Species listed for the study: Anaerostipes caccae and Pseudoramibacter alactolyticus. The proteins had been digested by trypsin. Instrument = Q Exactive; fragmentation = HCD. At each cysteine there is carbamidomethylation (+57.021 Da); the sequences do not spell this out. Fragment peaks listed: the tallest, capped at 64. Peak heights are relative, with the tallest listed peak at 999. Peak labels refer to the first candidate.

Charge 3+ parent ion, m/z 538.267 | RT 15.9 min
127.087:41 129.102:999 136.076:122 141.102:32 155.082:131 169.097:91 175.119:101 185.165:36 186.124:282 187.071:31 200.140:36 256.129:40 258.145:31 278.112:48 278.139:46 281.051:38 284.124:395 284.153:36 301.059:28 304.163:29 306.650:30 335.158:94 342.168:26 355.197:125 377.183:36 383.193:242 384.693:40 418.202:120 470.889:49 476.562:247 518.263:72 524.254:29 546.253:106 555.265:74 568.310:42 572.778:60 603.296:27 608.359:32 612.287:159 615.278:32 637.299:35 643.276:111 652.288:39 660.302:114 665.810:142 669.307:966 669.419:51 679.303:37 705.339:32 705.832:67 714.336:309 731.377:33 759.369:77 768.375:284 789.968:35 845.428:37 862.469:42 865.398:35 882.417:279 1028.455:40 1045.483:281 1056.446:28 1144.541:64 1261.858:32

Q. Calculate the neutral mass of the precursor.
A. That works out to 1611.779 Da: (m/z − 1.00728) × 3.

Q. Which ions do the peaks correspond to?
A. 175.119 [y1 +R]; 304.163 [y2 +E]; 418.202 [y3 +N]; 555.265 [y4 +H]; 278.139 [y4(2+)]; 612.287 [y5 +G]; 306.650 [y5(2+)]; 669.307 [y6 +G]; 335.158 [y6(2+)]; 768.375 [y7 +V]; 384.693 [y7(2+)]; 882.417 [y8 +N]; 1045.483 [y9 +Y]; 1144.541 [y10 +V]; 572.778 [y10(2+)]; 637.299 [y11(2+) +E]; 665.810 [y12(2+) +G]; 714.336 [y13(2+) +P]; 476.562 [y13(3+)]; 186.124 [b2 +GK]; 568.310 [b6]; 731.377 [b7 +Y]; 845.428 [b8 +N]; 652.288 [y6-NH3]; 865.398 [y8-NH3]; 1028.455 [y9-NH3]; 705.339 [y13-H2O(2+)]; 705.832 [y13-NH3(2+)]; 169.097 [b2-NH3]; 127.087 [int. PG-CO]; 155.082 [int. PG]; 187.071 [int. GE]; 278.112 [int. YN]; 284.124 [int. PGE]; 377.183 [int. VYN]; 383.193 [int. PGEV]; 546.253 [int. PGEVY]; 660.302 [int. PGEVYN]; 136.076 [Imm-Y]

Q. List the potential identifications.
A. GKPGEVYNVGGHNER - 99%